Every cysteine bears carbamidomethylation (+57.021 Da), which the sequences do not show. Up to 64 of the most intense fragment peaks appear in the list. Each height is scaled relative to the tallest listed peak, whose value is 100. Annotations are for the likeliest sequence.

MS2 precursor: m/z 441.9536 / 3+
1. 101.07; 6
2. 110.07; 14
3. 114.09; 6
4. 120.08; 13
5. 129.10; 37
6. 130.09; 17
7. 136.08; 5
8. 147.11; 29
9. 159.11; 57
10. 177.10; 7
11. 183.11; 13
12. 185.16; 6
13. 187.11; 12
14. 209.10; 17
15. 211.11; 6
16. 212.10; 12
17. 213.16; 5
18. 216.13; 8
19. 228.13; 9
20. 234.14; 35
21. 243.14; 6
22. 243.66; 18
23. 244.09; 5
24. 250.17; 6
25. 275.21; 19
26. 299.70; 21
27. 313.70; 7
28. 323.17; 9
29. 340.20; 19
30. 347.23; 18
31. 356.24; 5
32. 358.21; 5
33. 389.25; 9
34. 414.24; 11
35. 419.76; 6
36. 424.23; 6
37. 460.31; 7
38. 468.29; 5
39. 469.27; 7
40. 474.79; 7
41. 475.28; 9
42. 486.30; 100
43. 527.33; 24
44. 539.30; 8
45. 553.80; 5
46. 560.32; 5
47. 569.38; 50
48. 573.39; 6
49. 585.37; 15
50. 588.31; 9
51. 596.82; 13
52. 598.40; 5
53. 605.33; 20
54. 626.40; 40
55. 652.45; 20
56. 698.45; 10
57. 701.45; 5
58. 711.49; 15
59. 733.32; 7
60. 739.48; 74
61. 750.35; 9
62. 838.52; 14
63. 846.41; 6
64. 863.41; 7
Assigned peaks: y(1) 147.11 | y(2) 275.21 | y(3) 389.25 | y(4) 486.30 | y(4)^2+ 243.66 | y(5) 585.37 | y(6) 698.45 | y(10)^2+ 569.38 | b(2) 187.11 | b(4) 414.24 | b(5) 527.33 | b(6) 626.40 | b(6)^2+ 313.70 | b(7) 739.48 | y(1)-H2O 129.10 | y(1)-NH3 130.09 | y(4)-H2O 468.29 | y(4)-NH3 469.27 | a(2) 159.11 | a(6) 598.40 | a(7) 711.49 | int(IV-CO) 185.16 | int(PN) 212.10 | int(IV) 213.16 | int(NK) 243.14 | int(PNK) 340.20
Rank 1: SVARIVLVPNKK
Assignment confidence: 99%
Formula: C60H110N18O15 | Precursor mass error: -0.6 ppm | Intensity explained: 62% | Backbone bonds with an ion: 9 of 11 | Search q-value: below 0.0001 | Taxon: Homo sapiens | Measured neutral mass: 1322.839 Da | Stretches of unproven order: S1-V2, A3-R4
Further peaks fit a co-eluting peptide: LNEQHQLILSK, 3+, precursor 441.59. Ions: b(2) 228.13 | y(2) 234.14 | y(3) 347.23 | y(4) 460.31 | y(5) 573.39 | y(6) 701.45 | b(6) 750.35

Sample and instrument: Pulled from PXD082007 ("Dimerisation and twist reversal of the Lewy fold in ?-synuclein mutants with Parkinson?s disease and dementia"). The material is from Homo sapiens. Conditions of this sample: material: brain; extract: sarkosyl-insoluble fraction; clinical group: Parkinson's disease; method: label-free LC-MS/MS, Q Exactive Plus. The proteins were cleaved with trypsin. Fragmented by HCD.